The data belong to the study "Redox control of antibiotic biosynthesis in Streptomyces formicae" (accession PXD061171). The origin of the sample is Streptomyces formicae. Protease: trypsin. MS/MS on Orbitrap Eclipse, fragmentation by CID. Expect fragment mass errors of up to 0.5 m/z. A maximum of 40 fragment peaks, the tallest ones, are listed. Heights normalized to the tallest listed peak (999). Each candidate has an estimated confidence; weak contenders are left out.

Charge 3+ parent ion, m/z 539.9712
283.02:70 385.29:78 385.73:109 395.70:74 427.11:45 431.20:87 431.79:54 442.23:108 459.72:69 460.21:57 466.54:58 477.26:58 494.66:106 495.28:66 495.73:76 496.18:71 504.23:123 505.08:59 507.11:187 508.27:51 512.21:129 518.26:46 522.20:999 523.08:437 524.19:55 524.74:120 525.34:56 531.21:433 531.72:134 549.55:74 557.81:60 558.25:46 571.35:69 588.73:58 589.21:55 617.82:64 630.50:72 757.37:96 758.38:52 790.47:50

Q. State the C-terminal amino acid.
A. Arginine [R].

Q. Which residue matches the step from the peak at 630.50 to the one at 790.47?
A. The interval measures 159.97 and matches cysteine (C) with carbamidomethylation, residue mass 160.03.

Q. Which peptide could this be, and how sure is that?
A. [TMTpro]-LLVC[Carbamidomethyl]AGEEGPLR
Probability correct: 0.99

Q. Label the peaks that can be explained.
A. 385.29 y3, 442.23 y4, 494.66 y9(2+), 524.74 b7(2+), 531.21 b2, 571.35 y5, 630.50 b3, 757.37 y7, 758.38 y7 isotope, 790.47 b4

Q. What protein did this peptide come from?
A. Transcriptional regulator, AraC family (KY5_2932, A0A291Q826), residues 59 to 70; it is shared, with other genes numbering 1.

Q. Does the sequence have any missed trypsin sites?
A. Count: 0.

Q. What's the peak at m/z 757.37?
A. The peak at m/z 757.37 belongs to y7, i.e. the last 7 residues (GEEGPLR), charge 1+.